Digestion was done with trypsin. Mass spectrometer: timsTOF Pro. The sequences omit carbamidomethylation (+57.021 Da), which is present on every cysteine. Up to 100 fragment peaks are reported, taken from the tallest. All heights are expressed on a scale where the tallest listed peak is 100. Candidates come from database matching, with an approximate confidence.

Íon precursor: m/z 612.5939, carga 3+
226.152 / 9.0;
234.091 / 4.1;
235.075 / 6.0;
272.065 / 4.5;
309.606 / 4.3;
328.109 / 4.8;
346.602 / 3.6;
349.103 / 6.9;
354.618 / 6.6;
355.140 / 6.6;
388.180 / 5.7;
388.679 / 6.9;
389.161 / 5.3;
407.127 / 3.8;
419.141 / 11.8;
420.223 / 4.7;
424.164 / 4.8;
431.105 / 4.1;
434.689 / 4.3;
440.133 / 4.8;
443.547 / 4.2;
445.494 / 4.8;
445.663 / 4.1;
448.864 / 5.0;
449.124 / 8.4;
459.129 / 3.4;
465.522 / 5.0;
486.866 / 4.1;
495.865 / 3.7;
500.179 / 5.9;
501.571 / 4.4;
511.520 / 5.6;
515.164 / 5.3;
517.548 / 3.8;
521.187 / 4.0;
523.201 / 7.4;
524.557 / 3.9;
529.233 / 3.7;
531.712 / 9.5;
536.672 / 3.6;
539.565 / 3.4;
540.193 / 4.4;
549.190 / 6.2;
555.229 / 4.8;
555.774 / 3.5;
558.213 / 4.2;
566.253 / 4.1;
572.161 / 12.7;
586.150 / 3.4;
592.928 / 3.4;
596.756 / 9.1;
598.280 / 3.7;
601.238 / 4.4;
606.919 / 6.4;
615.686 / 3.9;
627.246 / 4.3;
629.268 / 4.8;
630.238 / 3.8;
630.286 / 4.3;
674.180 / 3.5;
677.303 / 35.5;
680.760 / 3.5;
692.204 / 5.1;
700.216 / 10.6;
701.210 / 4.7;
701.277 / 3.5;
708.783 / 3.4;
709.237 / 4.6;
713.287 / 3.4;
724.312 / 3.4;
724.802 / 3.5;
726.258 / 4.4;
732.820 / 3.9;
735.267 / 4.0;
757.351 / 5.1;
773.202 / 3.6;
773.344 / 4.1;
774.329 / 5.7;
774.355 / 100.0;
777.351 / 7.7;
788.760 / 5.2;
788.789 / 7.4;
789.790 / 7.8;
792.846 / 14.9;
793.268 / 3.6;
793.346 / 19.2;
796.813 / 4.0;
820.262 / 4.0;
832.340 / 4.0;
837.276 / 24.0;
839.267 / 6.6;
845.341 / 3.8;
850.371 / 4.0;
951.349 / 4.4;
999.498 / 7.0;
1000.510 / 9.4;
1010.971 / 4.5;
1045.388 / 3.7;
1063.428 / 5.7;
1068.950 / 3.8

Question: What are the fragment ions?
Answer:
- 420.223: y(3) +CIK
- 677.303: y(5) +PC
- 774.355: y(6) +P
- 999.498: y(8) +PK
- 724.312: y(11)++ +CCQ
- 792.846: y(12)++ +H
- 389.161: b(3) +HNH
- 549.190: b(4) +C
- 709.237: b(5) +C
- 837.276: b(6) +Q
- 419.141: b(6)++
- 531.712: b(8)++ +PK
- 708.783: b(11)++ +PPC
- 788.789: b(12)++ +C
- 845.341: b(13)++ +I
- 555.774: y(9)-NH3++
- 692.204: b(5)-NH3
- 346.602: b(5)-NH3++
- 820.262: b(6)-NH3
- 1045.388: b(8)-NH3
- 523.201: b(8)-NH3++
- 606.919: p-NH3+++
- 226.152: int. PK
- 355.140: int. PPC
- 449.124: int. CCQ
- 572.161: int. NHCC
- 793.346: y(12)++ M+1

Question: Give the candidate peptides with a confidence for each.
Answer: HNHCCQPKPPCCIK (confidence 0.99)